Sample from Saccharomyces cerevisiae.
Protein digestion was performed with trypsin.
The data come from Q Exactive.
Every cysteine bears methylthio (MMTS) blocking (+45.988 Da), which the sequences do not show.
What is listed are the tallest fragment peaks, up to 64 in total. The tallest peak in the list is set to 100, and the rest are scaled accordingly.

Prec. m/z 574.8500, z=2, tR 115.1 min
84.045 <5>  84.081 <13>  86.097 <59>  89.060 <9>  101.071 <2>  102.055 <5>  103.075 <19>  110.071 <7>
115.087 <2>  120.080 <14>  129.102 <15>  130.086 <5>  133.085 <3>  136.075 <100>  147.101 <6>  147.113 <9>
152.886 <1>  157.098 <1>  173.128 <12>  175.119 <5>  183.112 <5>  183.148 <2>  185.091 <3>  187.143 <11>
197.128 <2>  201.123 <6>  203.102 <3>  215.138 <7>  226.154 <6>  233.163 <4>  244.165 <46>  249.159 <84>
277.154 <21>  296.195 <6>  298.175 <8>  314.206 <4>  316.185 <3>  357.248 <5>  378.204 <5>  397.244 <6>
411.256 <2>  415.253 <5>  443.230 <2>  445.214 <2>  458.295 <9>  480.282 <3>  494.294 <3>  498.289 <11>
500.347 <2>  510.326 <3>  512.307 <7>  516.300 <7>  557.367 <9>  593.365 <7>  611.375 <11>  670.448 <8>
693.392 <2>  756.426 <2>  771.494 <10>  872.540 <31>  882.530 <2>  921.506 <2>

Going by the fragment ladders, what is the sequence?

With a charge of 2+, the precursor at m/z 574.8500 amounts to 1147.685 Da as a neutral molecule.

The y-ion series, read from the C-terminus, with a start of 19.018 (water plus a proton):
y1 147.113: +128.095 = K
y2 244.165: +97.052 = P
y3 357.248: +113.083 = L/I
y4 458.295: +101.047 = T
y5 557.367: +99.072 = V
y6 670.448: +113.081 = L/I
y7 771.494: +101.046 = T
y8 872.540: +101.046 = T
How far from the last y ion to MH+? 276.15 = a mass that would fit L/I + Y

In the b series, reading runs from the N-terminus and begins at a proton (1.007):
b2 277.154: +276.147 = a mass that would fit L/I + Y
b3 378.204: +101.050 = T

These singly charged ions give only part of the sequence: <gap 276.147>TTLVTLPK. Leu and Ile weigh the same, so both are written L.

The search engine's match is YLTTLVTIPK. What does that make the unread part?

YL weighs 276.147, for the gap of 276.147.
Total: 1147.685 Da calculated, 1147.685 Da from the precursor.

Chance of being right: 99%
Peaks accounted for: 84.081 [imm. K-NH3], 86.097 [imm. L/I], 129.102 [y1-H2O+], 130.086 [y1-NH3+], 136.075 [imm. Y], 147.113 [y1+], 173.128 [internal VT-CO], 183.112 [internal VT-H2O], 185.091 [internal TT-H2O], 187.143 [internal LT-CO], 197.128 [internal LT-H2O], 201.123 [internal VT], 203.102 [internal TT], 215.138 [internal LT], 226.154 [y2-H2O+], 244.165 [y2+], 249.159 [a2+], 277.154 [b2+], 296.195 [internal TLV-H2O], 298.175 [internal LTT-H2O], 314.206 [internal TLV], 316.185 [internal LTT], 357.248 [y3+], 378.204 [b3+], 411.256 [internal VTIP], 415.253 [internal TTLV], 458.295 [y4+], 557.367 [y5+], 670.448 [y6+], 771.494 [y7+], 872.540 [y8+]